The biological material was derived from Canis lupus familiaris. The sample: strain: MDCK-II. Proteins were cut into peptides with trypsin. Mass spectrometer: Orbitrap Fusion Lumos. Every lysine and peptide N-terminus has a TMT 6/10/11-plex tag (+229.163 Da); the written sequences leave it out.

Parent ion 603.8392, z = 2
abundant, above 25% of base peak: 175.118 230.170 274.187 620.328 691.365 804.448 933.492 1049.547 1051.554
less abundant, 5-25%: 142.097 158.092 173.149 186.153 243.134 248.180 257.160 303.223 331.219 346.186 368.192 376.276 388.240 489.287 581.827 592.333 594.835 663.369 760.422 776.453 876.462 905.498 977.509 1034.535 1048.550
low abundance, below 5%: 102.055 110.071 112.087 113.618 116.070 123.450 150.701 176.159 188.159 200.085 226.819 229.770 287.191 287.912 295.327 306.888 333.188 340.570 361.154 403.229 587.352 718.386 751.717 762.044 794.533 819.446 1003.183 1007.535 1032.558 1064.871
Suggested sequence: TGTMALEVR [99%]
Theoretical neutral mass: 1205.6641 Da
Mass error: -0.2 ppm
Intensity explained: 69%
Bond coverage: 8 of 8
Neutral mass: 1205.664 Da
Peak identities:
* 175.12 = y1
* 274.19 = y2
* 403.23 = y3
* 587.35 = y5
* 718.39 = y6
* 819.45 = y7
* 876.46 = y8
* 331.22 = b1
* 388.24 = b2
* 489.29 = b3
* 620.33 = b4
* 691.37 = b5
* 804.45 = b6
* 933.49 = b7
* 1032.56 = b8
* 158.09 = y1-NH3
* 257.16 = y2-NH3
* 303.22 = a1
* 592.33 = a4
* 663.37 = a5
* 776.45 = a6
* 905.50 = a7
* 594.84 = prec-H2O²⁺
* 243.13 = internal LE
* 361.15 = internal GTMA
* 102.06 = Imm-E
* 112.09 = Imm-R-NH3
* 230.17 = intact tag